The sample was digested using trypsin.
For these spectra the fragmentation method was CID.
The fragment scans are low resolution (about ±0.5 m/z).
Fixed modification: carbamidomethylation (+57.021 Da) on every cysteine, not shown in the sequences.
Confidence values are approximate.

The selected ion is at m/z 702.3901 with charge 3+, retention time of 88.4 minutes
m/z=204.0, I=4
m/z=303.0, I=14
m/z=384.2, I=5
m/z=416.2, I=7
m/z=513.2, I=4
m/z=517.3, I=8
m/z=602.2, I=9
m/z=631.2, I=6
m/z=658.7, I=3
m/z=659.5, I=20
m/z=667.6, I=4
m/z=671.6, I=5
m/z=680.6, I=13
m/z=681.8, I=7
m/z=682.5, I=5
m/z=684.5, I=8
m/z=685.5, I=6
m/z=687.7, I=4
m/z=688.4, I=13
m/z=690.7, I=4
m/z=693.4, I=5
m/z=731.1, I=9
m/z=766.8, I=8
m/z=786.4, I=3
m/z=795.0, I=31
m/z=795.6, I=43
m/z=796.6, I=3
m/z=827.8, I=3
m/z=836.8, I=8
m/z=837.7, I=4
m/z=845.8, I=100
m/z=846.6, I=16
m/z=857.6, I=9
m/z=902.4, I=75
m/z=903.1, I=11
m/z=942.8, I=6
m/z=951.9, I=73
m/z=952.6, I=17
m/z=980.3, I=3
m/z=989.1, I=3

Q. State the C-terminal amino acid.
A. Lysine, symbol K.

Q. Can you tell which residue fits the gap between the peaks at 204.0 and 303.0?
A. Taking the difference yields 99.0, in agreement with valine (V), residue mass 99.1.

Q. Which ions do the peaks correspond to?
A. 204.0 (b1+), 303.0 (b2+), 416.2 (b3+), 517.3 (b4+), 631.2 (y11++), 671.6 (y12-H2O++), 680.6 (y12++), 731.1 (y13++), 766.8 (y14++), 795.0 (y15++), 836.8 (y7+ or y16-H2O++), 845.8 (y16++), 902.4 (y17++), 951.9 (y18++), 980.3 (b18++)

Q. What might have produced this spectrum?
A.
- [Carbamyl]-CVITGATVTHGEPPRLLLK 90%

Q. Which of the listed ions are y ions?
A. y11, y12, y13, y14, y15, y16, y17 and y18.

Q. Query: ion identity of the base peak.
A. For m/z 845.8, the assignment is y16++: the last 16 residues (TGATVTHGEPPRLLLK), charge 2+.

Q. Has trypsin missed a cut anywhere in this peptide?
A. 1 missed: after R15.